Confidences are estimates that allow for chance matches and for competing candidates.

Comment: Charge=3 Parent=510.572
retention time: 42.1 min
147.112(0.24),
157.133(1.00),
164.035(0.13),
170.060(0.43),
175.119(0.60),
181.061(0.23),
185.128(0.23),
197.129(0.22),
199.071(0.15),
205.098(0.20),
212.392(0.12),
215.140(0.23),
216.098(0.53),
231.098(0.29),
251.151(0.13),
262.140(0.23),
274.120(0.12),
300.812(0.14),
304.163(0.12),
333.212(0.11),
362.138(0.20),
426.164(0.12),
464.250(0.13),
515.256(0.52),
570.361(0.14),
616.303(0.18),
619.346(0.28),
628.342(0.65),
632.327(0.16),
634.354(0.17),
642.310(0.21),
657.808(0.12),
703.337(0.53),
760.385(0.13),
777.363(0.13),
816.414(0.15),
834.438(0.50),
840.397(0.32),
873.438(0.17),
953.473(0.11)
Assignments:
175.119 → y(1) +R
515.256 → y(5)
616.303 → y(6) +T
703.337 → y(7) +S
840.397 → y(8) +H
953.473 → y(9) +L
657.808 → y(12)++ +TEM
216.098 → b(2) +SQ
199.071 → b(2)-NH3
362.138 → TEM internal
Best hit: SQTEMLHSTPAGDR [near certain]
Elemental formula: C61H100N20O24S; Monoisotopic mass: 1528.6940 Da; Share of listed intensity explained: 31%; Bonds covered: 7 of 13; Species: Rattus norvegicus; Observed mass: 1528.694 Da

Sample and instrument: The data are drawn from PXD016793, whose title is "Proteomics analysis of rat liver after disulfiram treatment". Sample: Rattus norvegicus. The sample: strain: Sprague-Dawley; material: liver; treatment: disulfiram; dose: 100 mg/kg body weight; medium: standard diet; time: 12 weeks. The protease used was trypsin. Acquisition details: instrument Q Exactive, fragmentation HCD.